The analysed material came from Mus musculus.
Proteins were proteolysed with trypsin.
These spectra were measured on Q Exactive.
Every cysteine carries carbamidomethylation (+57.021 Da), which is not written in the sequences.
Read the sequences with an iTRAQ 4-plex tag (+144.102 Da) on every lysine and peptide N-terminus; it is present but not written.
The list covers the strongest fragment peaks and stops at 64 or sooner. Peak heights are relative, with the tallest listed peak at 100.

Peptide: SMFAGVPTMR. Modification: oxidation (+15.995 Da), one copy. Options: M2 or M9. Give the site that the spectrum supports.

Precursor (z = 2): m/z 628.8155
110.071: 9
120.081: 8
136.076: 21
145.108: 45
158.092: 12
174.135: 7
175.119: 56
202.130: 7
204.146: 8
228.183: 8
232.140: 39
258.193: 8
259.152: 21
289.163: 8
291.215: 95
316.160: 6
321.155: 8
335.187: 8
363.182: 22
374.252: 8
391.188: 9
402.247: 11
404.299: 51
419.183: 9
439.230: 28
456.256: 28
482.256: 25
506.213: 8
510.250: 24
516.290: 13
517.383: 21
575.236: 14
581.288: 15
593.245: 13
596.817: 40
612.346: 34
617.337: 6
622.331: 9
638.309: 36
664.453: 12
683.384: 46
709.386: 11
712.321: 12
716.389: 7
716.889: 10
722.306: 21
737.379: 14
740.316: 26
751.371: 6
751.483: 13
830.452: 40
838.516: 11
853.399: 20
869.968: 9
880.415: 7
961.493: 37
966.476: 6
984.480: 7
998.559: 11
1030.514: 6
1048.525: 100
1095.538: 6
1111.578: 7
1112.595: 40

M9 is the site: SMFAGVPTM[Oxidation]R. There is a fit between b2 at 363.182, b3 at 510.250 and b5 at 638.309 and M9, and none between b2 at 363.182, b3 at 510.250 and b5 at 638.309 and M2.

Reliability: 99%
What each peak is:
175.119,y1
232.140,b1
363.182,b2
510.250,b3
581.288,b4
638.309,b5
737.379,b6
158.092,y1-17
456.256,y4-64
612.346,y6-64
683.384,y7-64
830.452,y8-64
961.493,y9-64
204.146,a1
335.187,a2
482.256,a3
709.386,a6
596.817,precursor-64^2
120.081,Imm-F
145.108,cleaved tag